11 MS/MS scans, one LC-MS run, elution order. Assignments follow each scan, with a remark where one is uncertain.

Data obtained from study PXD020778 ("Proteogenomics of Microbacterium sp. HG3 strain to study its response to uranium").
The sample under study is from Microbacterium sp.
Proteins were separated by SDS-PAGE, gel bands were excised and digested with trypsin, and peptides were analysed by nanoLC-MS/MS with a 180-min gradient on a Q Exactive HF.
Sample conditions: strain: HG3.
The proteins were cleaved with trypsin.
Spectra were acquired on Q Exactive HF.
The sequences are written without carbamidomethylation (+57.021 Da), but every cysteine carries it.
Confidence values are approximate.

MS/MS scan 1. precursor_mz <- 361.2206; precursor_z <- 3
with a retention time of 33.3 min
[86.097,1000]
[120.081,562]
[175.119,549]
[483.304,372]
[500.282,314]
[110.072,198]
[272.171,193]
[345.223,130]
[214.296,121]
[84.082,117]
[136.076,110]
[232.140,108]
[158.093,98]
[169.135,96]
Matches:
  LRPEAGILGR, 0.75
Ions assigned: imm(L/I) = 86.097 | y1-NH3 = 158.093 | y1 = 175.119 | y2 = 232.140 | y3 = 345.223

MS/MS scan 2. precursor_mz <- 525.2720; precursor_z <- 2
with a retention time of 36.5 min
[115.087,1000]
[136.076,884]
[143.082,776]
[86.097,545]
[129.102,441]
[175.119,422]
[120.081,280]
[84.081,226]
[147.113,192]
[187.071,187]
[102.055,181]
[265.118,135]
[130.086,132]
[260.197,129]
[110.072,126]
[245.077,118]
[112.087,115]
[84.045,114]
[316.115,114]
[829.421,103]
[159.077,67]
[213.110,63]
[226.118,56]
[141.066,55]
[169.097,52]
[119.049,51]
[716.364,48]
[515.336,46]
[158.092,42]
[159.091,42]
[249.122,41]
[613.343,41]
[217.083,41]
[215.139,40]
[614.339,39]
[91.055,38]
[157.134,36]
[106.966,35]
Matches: unknown

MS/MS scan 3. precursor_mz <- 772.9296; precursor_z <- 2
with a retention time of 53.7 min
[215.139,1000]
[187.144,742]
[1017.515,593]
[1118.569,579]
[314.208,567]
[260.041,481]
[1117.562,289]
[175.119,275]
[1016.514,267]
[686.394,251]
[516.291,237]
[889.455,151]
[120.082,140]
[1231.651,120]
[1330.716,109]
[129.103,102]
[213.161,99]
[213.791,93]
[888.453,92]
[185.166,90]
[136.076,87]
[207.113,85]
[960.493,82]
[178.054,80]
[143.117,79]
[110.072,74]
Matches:
  TIVLTGASDGIGAAAAR as its M+1 isotope, 0.90
Share of listed intensity explained: 77%
Ions assigned: y1 = 175.119 | internal IV-CO = 185.166 | a2 = 187.144 | internal IV = 213.161 | b2 = 215.139 | b3 = 314.208 | y6 = 516.291 | y8 = 686.394 | y10 = 888.453 | y10 isotope = 889.455 | y12 = 1016.514 | y12 isotope = 1017.515 | y13 = 1117.562 | y13 isotope = 1118.569

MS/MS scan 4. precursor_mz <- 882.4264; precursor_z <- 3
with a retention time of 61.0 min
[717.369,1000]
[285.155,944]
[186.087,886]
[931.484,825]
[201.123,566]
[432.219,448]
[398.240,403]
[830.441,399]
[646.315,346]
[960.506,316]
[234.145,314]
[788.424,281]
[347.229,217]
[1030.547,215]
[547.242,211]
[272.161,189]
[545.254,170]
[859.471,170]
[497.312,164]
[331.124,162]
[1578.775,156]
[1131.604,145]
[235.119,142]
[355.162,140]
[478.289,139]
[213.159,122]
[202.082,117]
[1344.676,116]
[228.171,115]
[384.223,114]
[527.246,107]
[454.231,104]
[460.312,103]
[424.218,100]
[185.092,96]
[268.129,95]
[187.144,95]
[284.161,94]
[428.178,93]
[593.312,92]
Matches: none found
Some peaks fit a peptide that may have been co-isolated: GQVIVKPGSVTPHTDFEGTAYILSK/3 at m/z 882.14, with b2 = 186.087 | y2 = 234.145 | b3 = 285.155 | y3 = 347.229 | b4 = 398.240 | y4 = 460.312 | b5 = 497.312 | y12 = 1344.676 | y14 = 1578.775

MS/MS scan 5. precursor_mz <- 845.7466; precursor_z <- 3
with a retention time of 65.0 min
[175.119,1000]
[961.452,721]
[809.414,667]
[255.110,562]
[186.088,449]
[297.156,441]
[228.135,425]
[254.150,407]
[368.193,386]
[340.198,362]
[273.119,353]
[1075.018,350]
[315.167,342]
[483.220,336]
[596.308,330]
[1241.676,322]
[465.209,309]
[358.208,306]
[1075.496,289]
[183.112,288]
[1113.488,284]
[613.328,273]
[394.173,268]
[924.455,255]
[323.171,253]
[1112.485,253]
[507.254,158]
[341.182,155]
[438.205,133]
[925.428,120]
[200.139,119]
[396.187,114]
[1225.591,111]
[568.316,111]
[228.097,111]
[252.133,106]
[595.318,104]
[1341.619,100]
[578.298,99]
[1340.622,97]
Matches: none found

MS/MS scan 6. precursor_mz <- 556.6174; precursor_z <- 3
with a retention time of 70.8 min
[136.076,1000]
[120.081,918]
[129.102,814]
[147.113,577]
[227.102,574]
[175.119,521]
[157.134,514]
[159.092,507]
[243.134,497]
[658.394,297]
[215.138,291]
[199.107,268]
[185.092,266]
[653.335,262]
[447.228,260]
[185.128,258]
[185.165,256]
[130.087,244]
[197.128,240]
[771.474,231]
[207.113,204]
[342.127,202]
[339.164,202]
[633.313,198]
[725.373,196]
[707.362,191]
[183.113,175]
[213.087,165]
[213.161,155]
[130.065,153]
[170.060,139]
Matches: no reliable match

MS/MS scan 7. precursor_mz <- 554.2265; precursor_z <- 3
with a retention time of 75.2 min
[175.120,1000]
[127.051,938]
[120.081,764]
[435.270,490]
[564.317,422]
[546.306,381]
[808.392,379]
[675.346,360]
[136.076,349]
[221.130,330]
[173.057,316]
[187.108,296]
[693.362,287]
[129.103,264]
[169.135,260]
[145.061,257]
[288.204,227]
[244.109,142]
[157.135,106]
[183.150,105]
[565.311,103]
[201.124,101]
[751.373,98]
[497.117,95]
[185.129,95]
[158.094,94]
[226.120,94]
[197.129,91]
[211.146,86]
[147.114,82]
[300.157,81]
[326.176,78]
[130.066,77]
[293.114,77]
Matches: none found

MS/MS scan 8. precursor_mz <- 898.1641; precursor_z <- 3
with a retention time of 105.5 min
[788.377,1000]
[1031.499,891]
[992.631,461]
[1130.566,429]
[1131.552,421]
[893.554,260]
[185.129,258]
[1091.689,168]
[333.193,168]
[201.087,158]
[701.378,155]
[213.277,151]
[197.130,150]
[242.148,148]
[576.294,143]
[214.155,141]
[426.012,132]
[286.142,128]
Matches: not identified
Some peaks fit a peptide that may have been co-isolated: ALLGTRPAIVVDAANVVGSVPDGWWK/3 at m/z 897.83, with b2 = 185.129 | y2 = 333.193 | y4 = 576.294 | y6 = 788.377 | b9 = 893.554 | b10 = 992.631 | y9 = 1031.499 | b11 = 1091.689 | y10 = 1130.566

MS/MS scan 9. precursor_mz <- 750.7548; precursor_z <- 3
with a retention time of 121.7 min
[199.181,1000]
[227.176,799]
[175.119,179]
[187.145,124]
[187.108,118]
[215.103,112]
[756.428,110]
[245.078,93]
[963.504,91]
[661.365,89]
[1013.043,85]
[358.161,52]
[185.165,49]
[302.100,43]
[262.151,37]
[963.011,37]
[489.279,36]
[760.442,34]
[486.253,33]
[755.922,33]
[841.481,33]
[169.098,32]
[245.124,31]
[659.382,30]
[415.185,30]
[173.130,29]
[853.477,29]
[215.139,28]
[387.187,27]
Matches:
  LLVDEGLPEQLRDIAAALASR, 0.90
Share of listed intensity explained: 74% | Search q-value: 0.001
Ions assigned: y1 = 175.119 | internal VD-CO = 187.108 | a2 = 199.181 | internal VD = 215.103 | b2 = 227.176 | internal DE = 245.078 | y2-NH3 = 245.124 | y2 = 262.151 | internal DEG = 302.100 | internal DEGL = 415.185 | y7 = 659.382 | y14++ = 755.922 | y18++ = 963.011

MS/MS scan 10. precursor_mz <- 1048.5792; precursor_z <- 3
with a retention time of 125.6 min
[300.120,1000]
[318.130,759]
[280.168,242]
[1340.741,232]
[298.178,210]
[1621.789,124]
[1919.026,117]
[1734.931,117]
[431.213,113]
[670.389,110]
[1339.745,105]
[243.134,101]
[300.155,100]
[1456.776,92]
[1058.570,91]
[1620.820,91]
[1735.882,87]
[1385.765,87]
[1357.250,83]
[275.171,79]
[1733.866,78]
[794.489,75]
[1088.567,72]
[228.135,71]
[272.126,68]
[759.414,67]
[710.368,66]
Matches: unknown
Some peaks fit a peptide that may have been co-isolated: STELPTVLGGLGVAILSTSSGLLTDRQAEQK/3 at m/z 1047.91, with y2 = 275.171 | b3 = 318.130 | b4 = 431.213 | y6 = 759.414 | y9 = 1088.567 | y15 = 1620.820

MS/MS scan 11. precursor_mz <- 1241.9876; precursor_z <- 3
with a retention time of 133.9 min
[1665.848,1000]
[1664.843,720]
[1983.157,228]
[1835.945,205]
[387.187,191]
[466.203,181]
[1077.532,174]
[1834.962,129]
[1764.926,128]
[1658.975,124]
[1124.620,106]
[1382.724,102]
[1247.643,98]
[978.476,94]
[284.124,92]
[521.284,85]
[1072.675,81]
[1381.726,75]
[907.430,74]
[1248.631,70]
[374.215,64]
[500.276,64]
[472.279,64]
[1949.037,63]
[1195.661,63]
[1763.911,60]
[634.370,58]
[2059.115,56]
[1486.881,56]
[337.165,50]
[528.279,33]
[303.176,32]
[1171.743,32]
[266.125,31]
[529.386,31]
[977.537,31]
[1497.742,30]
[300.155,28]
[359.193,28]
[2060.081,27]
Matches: none found